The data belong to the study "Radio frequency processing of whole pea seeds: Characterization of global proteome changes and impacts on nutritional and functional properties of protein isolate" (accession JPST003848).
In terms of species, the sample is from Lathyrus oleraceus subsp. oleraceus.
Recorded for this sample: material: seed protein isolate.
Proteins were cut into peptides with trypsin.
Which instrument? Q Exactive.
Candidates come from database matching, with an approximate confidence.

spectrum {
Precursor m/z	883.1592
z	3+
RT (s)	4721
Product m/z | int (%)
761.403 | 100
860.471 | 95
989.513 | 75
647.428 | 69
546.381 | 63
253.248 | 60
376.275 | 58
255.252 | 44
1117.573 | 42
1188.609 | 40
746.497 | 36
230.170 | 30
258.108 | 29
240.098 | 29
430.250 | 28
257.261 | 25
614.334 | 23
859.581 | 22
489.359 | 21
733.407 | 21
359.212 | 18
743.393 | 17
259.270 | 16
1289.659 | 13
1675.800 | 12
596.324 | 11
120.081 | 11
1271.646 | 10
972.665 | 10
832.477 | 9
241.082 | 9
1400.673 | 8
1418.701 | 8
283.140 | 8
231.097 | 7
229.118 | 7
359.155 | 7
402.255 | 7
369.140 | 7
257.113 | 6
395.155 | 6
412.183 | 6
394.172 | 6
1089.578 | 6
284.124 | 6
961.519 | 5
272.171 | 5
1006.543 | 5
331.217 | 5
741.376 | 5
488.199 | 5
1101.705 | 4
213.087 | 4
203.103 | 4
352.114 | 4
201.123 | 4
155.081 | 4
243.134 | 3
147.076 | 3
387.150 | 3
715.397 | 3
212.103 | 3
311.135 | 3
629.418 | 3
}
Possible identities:
#1 (tmt)-EAPSFVEQATEQEILVTGIK(tmt) (confident, 99%)
Modified residues: a TMT 6/10/11-plex tag on the N-terminus and a TMT 6/10/11-plex tag on K20
Elemental formula: C113[13C]8H197N25[15N]2O38
Monoisotopic mass: 2646.4522 Da
Precursor error: +1.4 ppm
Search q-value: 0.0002
Taxon: Pisum sativum
Peak labels: 120.081: imm. F, 201.123: internal-VT, 203.103: internal-TE-CO, 213.087: internal-TE-H2O, 229.118: internal-VE, 230.170: whole tag, 231.097: internal-TE, 240.098: internal-EQ-H2O, 243.134: internal-EI, 258.108: internal-EQ, 331.217: a1, 359.155: internal-TEQ, 359.212: b1, 369.140: internal-EQE-H2O, 376.275: y1, 387.150: internal-EQE, 402.255: a2, 430.250: b2, 488.199: internal-TEQE, 489.359: y2, 546.381: y3, 596.324: b4-H2O, 614.334: b4, 629.418: y4-H2O, 647.428: y4, 733.407: a5, 743.393: b5-H2O, 746.497: y5, 761.403: b5, 832.477: a6, 859.581: y6, 860.471: b6, 961.519: a7, 972.665: y7, 989.513: b7, 1089.578: a8, 1101.705: y8, 1117.573: b8, 1188.609: b9, 1271.646: b10-H2O, 1289.659: b10, 1418.701: b11, 1675.800: b13